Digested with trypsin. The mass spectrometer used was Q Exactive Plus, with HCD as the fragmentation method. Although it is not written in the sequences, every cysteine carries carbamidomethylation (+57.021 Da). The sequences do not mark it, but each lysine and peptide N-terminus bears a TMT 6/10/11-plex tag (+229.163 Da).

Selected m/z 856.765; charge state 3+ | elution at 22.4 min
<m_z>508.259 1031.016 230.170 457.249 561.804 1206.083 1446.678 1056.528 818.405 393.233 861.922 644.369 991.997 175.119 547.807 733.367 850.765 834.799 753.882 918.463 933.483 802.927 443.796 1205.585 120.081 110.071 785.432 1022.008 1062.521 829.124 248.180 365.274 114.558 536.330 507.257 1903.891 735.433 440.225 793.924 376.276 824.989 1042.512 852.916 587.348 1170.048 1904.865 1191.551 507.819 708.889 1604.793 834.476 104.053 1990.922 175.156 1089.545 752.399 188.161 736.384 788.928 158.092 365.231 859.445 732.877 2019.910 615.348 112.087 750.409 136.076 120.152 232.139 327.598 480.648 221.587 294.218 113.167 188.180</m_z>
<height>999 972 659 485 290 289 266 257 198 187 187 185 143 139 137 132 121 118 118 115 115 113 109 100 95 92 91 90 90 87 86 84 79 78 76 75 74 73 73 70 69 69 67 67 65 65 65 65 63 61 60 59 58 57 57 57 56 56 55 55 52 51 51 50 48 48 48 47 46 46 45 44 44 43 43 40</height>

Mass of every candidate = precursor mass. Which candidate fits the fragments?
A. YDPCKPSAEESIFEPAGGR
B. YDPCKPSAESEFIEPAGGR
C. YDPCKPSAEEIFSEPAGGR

Best fit: A
Count of matched b and y ions: 18 for A, 14 for B and 15 for C.

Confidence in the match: high, 99%
Interpreted peaks: 175.119 y1, 232.139 y2, 457.249 y5, 733.367 y7, 933.483 y9, 1062.521 y10, 1191.551 y11, 1446.678 y14, 1031.016 y17^2, 393.233 b1, 508.259 b2, 561.804 b5^2, 753.882 b9^2, 818.405 b10^2, 861.922 b11^2, 918.463 b12^2, 991.997 b13^2, 1056.528 b14^2, 158.092 y1-17, 440.225 y5-17, 1022.008 y17-18^2, 852.916 b11-18^2, 850.765 precursor-18^3, 615.348 internal-PCK, 112.087 imm(R-17), 120.081 imm(F), 136.076 imm(Y), 230.170 tag ion